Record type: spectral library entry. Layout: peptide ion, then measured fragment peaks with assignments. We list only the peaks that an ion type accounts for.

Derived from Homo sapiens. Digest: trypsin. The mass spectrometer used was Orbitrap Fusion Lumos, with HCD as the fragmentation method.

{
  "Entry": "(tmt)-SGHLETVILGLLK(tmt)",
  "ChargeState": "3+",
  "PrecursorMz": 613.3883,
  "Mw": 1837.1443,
  "mz": [230.169, 256.144, 312.687, 376.276, 377.208, 418.727, 427.732, 468.261, 477.266, 489.360, 511.282, 533.809, 602.444, 618.862, 624.367, 659.465, 753.411, 772.549, 836.450, 854.455, 885.632, 935.519, 953.524, 1066.605],
  "ab": [11, 7, 8, 32, 33, 100, 61, 38, 24, 27, 17, 8, 10, 3, 5, 58, 6, 29, 3, 5, 13, 2, 7, 3],
  "ann": ["cleaved tag", "b_3^2", "b_4^2", "y_1", "b_5^2", "b_6-H2O^2", "b_6^2", "b_7-H2O^2", "b_7^2", "y_2", "b_3", "b_8^2", "y_3", "b_10^2", "b_4", "y_4", "b_5", "y_5", "b_6-H2O", "b_6", "y_6", "b_7-H2O", "b_7", "b_8"]
}
Match confidence: very high, 99%

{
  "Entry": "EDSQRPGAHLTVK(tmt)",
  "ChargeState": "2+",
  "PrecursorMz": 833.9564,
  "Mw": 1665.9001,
  "mz": [230.170, 363.179, 376.276, 475.345, 526.326, 576.392, 588.277, 595.865, 604.373, 616.268, 689.475, 702.919, 703.407, 711.922, 760.924, 769.434, 824.950, 826.534, 961.419, 978.436, 1051.647, 1063.535, 1091.515, 1263.642, 1291.641],
  "ab": [21, 4, 25, 11, 13, 18, 5, 6, 5, 15, 12, 4, 8, 100, 4, 11, 40, 7, 4, 4, 26, 5, 4, 10, 5],
  "ann": ["cleaved tag", "PGAH internal", "y_1", "y_2", "y_8^2", "y_3", "b_11-NH3^2", "y_9-NH3^2", "y_9^2", "b_5", "y_4", "y_11-H2O^2", "y_11-NH3^2", "y_11^2", "y_12-NH3^2", "y_12^2", "parent-H2O^2", "y_5", "b_9-NH3", "b_9", "y_8", "a_10", "b_10", "a_12", "b_12"]
}
Match confidence: very high, 99%